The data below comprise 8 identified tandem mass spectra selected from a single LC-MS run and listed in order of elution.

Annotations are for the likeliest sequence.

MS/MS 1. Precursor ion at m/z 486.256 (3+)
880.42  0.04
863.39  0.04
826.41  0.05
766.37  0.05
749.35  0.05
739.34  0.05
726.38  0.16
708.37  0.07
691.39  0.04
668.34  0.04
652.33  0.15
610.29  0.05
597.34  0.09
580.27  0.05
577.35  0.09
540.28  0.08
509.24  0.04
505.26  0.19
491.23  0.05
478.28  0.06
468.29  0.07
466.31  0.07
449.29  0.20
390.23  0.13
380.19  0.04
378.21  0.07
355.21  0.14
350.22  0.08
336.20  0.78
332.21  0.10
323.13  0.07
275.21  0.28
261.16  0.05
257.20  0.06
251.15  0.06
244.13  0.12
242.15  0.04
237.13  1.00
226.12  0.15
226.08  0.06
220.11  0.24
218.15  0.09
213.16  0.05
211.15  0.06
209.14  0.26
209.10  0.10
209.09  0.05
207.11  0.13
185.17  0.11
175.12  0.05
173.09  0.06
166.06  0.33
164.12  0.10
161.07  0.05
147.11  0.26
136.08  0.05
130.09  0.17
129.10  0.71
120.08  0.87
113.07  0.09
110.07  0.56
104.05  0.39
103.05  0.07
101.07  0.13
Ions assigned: [(147.11, "y1"), (275.21, "y2"), (390.23, "y3"), (505.26, "y4"), (652.33, "y5"), (766.37, "y6"), (880.42, "y7"), (237.13, "b2"), (336.20, "b3"), (449.29, "b4"), (577.35, "b5"), (691.39, "b6"), (129.10, "y1-18"), (130.09, "y1-17"), (257.20, "y2-18"), (244.13, "y4-18^2+"), (749.35, "y6-17"), (863.39, "y7-17"), (209.14, "a2"), (185.17, "int(VL-28)"), (213.16, "int(VL)"), (242.15, "int(LQ)"), (350.22, "int(HVL)"), (478.28, "int(HVLQ)"), (101.07, "immonium Q"), (110.07, "immonium H"), (120.08, "immonium F")]
Peptide: VHVLQNNFDDKK [99%]
Chemical formula: C64H101N19O20
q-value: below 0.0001
Residues the ladder does not order: V1-H2

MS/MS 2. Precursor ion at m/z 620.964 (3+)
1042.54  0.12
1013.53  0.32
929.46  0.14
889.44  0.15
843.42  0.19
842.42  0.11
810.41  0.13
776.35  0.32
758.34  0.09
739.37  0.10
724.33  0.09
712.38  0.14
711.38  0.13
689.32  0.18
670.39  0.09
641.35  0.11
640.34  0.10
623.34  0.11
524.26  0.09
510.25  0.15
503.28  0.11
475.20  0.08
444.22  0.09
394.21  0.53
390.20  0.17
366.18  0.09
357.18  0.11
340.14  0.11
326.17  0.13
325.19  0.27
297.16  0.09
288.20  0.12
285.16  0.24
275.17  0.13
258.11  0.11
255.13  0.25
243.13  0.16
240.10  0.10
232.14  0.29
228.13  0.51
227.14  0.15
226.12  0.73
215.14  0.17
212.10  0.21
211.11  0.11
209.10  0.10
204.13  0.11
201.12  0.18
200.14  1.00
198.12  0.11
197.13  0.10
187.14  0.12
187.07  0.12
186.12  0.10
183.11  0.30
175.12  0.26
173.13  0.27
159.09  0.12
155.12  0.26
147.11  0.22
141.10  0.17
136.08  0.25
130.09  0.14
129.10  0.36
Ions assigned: [(175.12, "y1"), (232.14, "y2"), (444.22, "y4"), (689.32, "y7"), (776.35, "y8"), (889.44, "y9"), (258.11, "b2"), (758.34, "y8-18"), (240.10, "b2-18"), (724.33, "b7-18")]
Peptide: EQLEANGMVISGTSPDGR [90%]
Chemical formula: C75H125N23O30S
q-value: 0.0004
Residues the ladder does not order: E1-Q2, L3-V9, G12-S14, P15-D16

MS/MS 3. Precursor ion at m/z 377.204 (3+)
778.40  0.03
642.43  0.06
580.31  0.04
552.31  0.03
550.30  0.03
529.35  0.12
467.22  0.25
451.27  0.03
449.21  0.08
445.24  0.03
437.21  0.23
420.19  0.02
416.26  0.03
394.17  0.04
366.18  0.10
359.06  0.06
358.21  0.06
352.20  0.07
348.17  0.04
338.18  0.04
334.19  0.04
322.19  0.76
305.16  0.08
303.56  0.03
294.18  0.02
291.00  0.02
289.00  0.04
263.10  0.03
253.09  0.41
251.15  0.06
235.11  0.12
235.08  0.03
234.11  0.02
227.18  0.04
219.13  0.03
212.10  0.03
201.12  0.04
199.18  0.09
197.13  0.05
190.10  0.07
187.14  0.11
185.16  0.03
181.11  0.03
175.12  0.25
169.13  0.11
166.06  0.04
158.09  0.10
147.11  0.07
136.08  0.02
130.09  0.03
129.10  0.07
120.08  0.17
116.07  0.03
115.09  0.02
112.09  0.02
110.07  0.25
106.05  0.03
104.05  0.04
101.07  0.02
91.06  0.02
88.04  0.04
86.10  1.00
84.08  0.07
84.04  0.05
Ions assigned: [(175.12, "y1"), (322.19, "y2"), (437.21, "y3"), (550.30, "y4"), (778.40, "y6"), (352.20, "b3"), (467.22, "b4"), (234.11, "b4^2+"), (580.31, "b5"), (158.09, "y1-17"), (305.16, "y2-17"), (420.19, "y3-17"), (197.13, "b2-18"), (334.19, "b3-18"), (449.21, "b4-18"), (187.14, "a2"), (552.31, "a5"), (199.18, "int(IL-28)"), (227.18, "int(IL)"), (235.11, "int(DF-28)"), (251.15, "int(IH)"), (253.09, "int(HD)"), (263.10, "int(DF)"), (366.18, "int(IHD)"), (86.10, "immonium L/I"), (88.04, "immonium D"), (110.07, "immonium H"), (112.09, "immonium R-17"), (120.08, "immonium F")]
Peptide: TIHDILDFR [99%]
Chemical formula: C51H80N14O15
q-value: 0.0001
Residues the ladder does not order: T1-H3

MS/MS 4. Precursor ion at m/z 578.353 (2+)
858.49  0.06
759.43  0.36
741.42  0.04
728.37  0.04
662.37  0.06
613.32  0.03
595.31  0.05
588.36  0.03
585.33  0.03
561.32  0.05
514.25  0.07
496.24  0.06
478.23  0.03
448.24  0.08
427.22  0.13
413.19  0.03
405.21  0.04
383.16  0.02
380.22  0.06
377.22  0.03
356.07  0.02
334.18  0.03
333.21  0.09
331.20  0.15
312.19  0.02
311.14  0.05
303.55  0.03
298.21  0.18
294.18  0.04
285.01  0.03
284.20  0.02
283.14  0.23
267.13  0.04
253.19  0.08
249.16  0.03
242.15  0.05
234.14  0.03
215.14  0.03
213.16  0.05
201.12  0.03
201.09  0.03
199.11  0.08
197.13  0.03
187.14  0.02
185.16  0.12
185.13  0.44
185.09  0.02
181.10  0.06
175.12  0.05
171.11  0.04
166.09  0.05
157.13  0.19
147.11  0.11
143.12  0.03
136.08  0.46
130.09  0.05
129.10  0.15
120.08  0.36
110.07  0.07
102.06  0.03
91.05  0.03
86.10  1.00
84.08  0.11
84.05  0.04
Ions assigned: [(147.11, "y1"), (333.21, "y3"), (448.24, "y4"), (561.32, "y5"), (662.37, "y6"), (759.43, "y7"), (380.22, "y7^2+"), (858.49, "y8"), (185.13, "b2"), (298.21, "b3"), (129.10, "y1-18"), (130.09, "y1-17"), (741.42, "y7-18"), (157.13, "a2"), (171.11, "int(PT-28)"), (181.10, "int(PT-18)"), (185.16, "int(IV-28)"), (187.14, "int(TI-28)"), (197.13, "int(VP)"), (199.11, "int(PT)"), (213.16, "int(IV)"), (215.14, "int(TI)"), (284.20, "int(AIV)"), (294.18, "int(PTI-18)"), (312.19, "int(PTI)"), (427.22, "int(PTID)"), (514.25, "int(PTIDS)"), (613.32, "int(PTIDSV)"), (84.08, "immonium K-17"), (86.10, "immonium L/I")]
Peptide: LAIVPTIDSVK [99%]
Chemical formula: C53H94N12O16
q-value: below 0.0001
Residues the ladder does not order: L1-A2, S9-V10

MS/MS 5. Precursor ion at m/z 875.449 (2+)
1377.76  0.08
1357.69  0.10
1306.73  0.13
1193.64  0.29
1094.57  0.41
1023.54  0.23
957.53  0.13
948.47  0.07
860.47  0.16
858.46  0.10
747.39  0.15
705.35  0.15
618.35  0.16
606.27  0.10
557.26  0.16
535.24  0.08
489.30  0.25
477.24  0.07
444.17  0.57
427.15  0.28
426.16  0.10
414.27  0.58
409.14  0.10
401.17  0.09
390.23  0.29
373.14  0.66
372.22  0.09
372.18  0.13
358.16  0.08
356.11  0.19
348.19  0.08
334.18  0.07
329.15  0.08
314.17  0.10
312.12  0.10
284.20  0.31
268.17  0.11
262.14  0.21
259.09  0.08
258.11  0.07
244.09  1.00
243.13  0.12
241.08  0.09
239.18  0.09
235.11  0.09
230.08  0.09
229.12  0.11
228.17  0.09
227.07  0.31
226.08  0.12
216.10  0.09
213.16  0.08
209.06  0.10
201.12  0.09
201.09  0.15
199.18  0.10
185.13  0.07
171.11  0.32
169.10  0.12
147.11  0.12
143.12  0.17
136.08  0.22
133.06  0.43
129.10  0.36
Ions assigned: [(147.11, "y1"), (262.14, "y2"), (390.23, "y3"), (489.30, "y4"), (618.35, "y5"), (747.39, "y6"), (860.47, "y7"), (1023.54, "y8"), (1094.57, "y9"), (1193.64, "y10"), (1306.73, "y11"), (1377.76, "y12"), (244.09, "b2"), (373.14, "b3"), (444.17, "b4"), (557.26, "b5"), (129.10, "y1-18"), (372.22, "y3-18"), (226.08, "b2-18"), (227.07, "b2-17"), (356.11, "b3-17"), (426.16, "b4-18"), (427.15, "b4-17"), (216.10, "a2"), (143.12, "int(VA-28)"), (171.11, "int(VA)"), (185.13, "int(AL)"), (201.09, "int(EA)"), (201.12, "int(EV-28)"), (213.16, "int(LV)"), (228.17, "int(VK)"), (229.12, "int(EV)"), (235.11, "int(AY)"), (241.08, "int(EE-18)"), (243.13, "int(LE)"), (258.11, "int(QE)"), (259.09, "int(EE)"), (284.20, "int(ALV)"), (314.17, "int(EAL)"), (329.15, "int(QEA)"), (334.18, "int(VAY)"), (348.19, "int(AYL)"), (358.16, "int(EEV)"), (372.18, "int(LEE)"), (477.24, "int(AYLE)"), (535.24, "int(YLEE)"), (136.08, "immonium Y")]
Peptide: DQEALVAYLEEVKDK [99%]
Chemical formula: C77H124N18O28
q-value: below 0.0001
Residues the ladder does not order: D1-Q2

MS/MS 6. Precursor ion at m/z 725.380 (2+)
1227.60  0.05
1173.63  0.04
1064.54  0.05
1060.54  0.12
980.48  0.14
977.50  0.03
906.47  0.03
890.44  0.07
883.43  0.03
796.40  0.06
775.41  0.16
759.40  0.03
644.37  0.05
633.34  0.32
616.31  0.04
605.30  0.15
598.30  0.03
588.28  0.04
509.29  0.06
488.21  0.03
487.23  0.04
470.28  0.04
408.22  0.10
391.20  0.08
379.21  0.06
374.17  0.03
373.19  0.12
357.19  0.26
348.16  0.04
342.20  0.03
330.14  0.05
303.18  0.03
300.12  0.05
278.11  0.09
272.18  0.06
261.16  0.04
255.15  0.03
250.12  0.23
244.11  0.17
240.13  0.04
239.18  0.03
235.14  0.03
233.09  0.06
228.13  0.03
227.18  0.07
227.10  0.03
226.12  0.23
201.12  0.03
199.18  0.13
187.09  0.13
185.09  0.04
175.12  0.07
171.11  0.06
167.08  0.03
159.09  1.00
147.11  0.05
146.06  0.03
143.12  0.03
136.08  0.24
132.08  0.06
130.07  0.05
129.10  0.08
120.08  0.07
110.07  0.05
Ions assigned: [(147.11, "y1"), (261.16, "y2"), (408.22, "y3"), (633.34, "y5"), (796.40, "y6"), (883.43, "y7"), (980.48, "y8"), (171.11, "b2"), (357.19, "b3"), (470.28, "b4"), (129.10, "y1-18"), (391.20, "y3-17"), (616.31, "y5-17"), (143.12, "a2"), (167.08, "int(PS-18)"), (185.09, "int(PS)"), (226.12, "int(PQ)"), (244.11, "int(GW)"), (330.14, "int(PSY-18)"), (348.16, "int(PSY)"), (373.19, "int(PQF)"), (487.23, "int(PQFN)"), (120.08, "immonium F"), (136.08, "immonium Y"), (159.09, "immonium W")]
Peptide: LGWLPSYPQFNK [99%]
Chemical formula: C71H100N16O17
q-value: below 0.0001
Residues the ladder does not order: L1-G2, P8-Q9

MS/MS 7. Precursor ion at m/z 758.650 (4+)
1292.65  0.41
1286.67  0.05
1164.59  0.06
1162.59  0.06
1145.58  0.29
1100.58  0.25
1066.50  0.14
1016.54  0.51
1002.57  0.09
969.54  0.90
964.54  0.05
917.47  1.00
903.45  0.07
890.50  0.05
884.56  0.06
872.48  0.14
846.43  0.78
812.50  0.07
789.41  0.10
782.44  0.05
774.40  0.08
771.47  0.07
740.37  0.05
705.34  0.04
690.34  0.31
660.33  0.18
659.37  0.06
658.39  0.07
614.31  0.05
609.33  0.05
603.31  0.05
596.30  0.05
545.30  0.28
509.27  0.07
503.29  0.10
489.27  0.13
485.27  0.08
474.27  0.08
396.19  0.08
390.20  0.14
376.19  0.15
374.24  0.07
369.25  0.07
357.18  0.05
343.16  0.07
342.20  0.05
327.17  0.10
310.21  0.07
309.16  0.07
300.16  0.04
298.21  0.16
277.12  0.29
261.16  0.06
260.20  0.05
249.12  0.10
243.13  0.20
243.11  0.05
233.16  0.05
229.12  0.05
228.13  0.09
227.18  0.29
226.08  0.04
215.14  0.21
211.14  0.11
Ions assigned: [(545.30, "y4"), (660.33, "y5"), (872.48, "y7"), (969.54, "y8"), (485.27, "y8^2+"), (1100.58, "y9"), (1286.67, "y11"), (298.21, "b3"), (369.25, "b4"), (782.44, "b8"), (964.54, "b10-18"), (309.16, "int(PTQ-18)"), (310.21, "int(PIV)"), (327.17, "int(PTQ)"), (343.16, "int(VDQ)"), (357.18, "int(DQI)"), (614.31, "int(PTQSIS)")]
Peptide: LAIAPTQSISYVQNATSSVMPIVDQIER [90%]
Chemical formula: C132H219N35O44S
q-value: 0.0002
Residues the ladder does not order: L1-I3, P5-S8, I9-S17, S18-V19, I22-V23, Q25-R28

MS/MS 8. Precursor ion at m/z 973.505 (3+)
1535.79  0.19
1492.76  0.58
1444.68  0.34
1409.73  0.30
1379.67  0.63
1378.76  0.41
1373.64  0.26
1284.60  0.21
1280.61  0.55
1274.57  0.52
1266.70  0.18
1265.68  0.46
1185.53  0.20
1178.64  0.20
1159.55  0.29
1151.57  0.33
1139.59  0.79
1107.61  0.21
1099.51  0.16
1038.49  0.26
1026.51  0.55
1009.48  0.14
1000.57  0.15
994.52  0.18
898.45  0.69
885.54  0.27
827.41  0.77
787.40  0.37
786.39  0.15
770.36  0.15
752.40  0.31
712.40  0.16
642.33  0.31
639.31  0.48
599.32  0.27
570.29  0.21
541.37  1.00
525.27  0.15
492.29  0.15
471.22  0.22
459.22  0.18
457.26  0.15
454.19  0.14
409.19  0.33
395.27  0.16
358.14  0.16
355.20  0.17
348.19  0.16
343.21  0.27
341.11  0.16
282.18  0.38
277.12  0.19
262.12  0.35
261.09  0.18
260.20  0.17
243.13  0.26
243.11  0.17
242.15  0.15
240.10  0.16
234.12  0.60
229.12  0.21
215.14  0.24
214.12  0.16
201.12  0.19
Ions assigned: [(343.21, "y3"), (457.26, "y4"), (642.33, "y6"), (827.41, "y8"), (898.45, "y9"), (1026.51, "y10"), (1139.59, "y11"), (1409.73, "y14"), (1009.48, "y10-17"), (1379.67, "b13-17"), (1492.76, "b14-17"), (243.11, "int(GQG)")]
Peptide: ETGLNPSEINEVIIGNVLQAGQGQNPAR [90%]
Chemical formula: C123H204N38O44
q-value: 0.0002
Residues the ladder does not order: E1-I14, G15-V17, G21-Q22, G23-Q24, P26-R28

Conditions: The sample was obtained from Staphylococcus aureus. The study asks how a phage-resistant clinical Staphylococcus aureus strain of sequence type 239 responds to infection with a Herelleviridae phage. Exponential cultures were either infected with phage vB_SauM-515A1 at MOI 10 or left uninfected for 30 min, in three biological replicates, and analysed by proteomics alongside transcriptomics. Experimental condition: strain: SA191REV (sequence type 239); material: cells; medium: LB. The protease here was trypsin. Mass spectrometer: Q Exactive HF.